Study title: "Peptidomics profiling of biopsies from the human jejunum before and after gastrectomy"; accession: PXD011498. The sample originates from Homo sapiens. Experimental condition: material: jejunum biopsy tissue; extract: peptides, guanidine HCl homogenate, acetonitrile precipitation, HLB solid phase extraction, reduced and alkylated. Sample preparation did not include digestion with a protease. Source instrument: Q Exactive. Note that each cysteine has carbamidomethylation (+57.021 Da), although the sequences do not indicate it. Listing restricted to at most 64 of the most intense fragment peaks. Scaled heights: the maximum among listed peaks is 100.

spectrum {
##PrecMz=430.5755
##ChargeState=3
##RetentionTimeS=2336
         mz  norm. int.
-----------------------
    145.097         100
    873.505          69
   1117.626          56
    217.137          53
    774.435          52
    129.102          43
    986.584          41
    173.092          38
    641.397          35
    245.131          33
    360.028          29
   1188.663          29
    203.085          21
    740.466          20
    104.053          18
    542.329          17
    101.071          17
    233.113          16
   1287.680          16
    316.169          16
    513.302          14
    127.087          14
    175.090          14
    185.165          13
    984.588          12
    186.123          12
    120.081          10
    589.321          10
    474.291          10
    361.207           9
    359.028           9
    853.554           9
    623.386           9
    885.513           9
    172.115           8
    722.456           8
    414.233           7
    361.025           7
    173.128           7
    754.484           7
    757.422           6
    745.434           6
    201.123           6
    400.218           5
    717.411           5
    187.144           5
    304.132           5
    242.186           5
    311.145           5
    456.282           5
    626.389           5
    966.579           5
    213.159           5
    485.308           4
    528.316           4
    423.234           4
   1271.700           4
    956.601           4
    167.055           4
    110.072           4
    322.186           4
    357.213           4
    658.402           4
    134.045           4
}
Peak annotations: 134.045 y1 +D | 233.113 y2 +V | 361.207 y3 +K | 474.291 y4 +L | 589.321 y5 +D | 717.411 y6 +K | 774.435 y7 +G | 873.505 y8 +V | 986.584 y9 +L | 1117.626 y10 +M | 1188.663 y11 +A | 173.092 b2 +TA | 304.132 b3 +M | 456.282 y4-18 | 145.097 a2 | 175.090 int(AM-28) | 185.165 int(LV-28) | 186.123 int(GK) | 203.085 int(AM) | 213.159 int(LV) | 217.137 int(ML-28) | 242.186 int(LK) | 245.131 int(ML) | 316.169 int(AML) | 357.213 int(KDL) | 400.218 int(VGKD) | 414.233 int(GKDL) | 485.308 int(KDLK) | 104.053 immonium M
Top hit: TAMLVGKDLKVD
Posterior probability: 99%
Error: -1.1 ppm; Share of listed intensity explained: 64%; Cleavages seen: 11 of 11; Protein: Leukotriene A-4 hydrolase (LTA4H, P09960); Species: Homo sapiens